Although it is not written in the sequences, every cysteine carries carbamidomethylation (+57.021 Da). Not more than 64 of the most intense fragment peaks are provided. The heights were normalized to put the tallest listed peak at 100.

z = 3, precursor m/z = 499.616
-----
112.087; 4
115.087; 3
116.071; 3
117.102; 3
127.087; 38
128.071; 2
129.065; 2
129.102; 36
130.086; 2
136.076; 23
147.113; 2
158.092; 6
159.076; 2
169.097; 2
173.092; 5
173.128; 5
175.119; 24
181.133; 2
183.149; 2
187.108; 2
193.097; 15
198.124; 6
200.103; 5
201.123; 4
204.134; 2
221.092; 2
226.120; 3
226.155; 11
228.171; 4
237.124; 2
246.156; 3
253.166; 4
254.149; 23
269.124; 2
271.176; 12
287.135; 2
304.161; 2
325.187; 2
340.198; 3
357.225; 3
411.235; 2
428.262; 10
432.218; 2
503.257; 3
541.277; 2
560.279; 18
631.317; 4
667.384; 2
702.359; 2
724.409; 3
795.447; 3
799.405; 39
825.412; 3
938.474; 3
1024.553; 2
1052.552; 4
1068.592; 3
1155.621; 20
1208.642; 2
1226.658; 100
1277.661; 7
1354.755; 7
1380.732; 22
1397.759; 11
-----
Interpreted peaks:
mz,ion
175.12,y1+
304.16,y2+
432.22,y3+
503.26,y4+
560.28,y5+
631.32,y6+
702.36,y7+
799.41,y8+
1068.59,y10+
1155.62,y11+
1226.66,y12+
1397.76,y13+
271.18,b2+
158.09,y1-NH3+
287.14,y2-NH3+
938.47,y9-NH3+
1208.64,y12-H2O+
1380.73,y13-NH3+
253.17,b2-H2O+
254.15,b2-NH3+
127.09,b2-H2O++
325.19,b3-NH3+
411.24,b4-H2O+
129.07,AG internal
159.08,AS internal
169.10,PA internal
173.13,SL-CO internal
200.10,AQ internal
201.12,SL internal
357.23,SLR internal
428.26,ASLR internal
112.09,imm R-NH3
Rank 1: VK[Carbamyl]ASLRPAAGAQER 85%; or none of these 15%
Molecular formula: C62H109N23O20
Explained intensity: 69%
Stretches of unproven order: L5-R6

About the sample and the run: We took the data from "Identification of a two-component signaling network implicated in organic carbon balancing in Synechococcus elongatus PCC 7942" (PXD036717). Derived from Synechococcus elongatus PCC 7942 = FACHB-805. Conditions of this sample: strain: PCC 7942; material: cells; genotype: sucrose export strain (CscB-SPS); extract: streptavidin-enriched biotinylated proteins; comparison: CikB-APEX2 bait versus parent strain without fusion. For digestion, trypsin was used. Instrument of acquisition: Q Exactive. Multiply charged fragments may be listed at their singly charged m/z, since the data were charge-deconvoluted.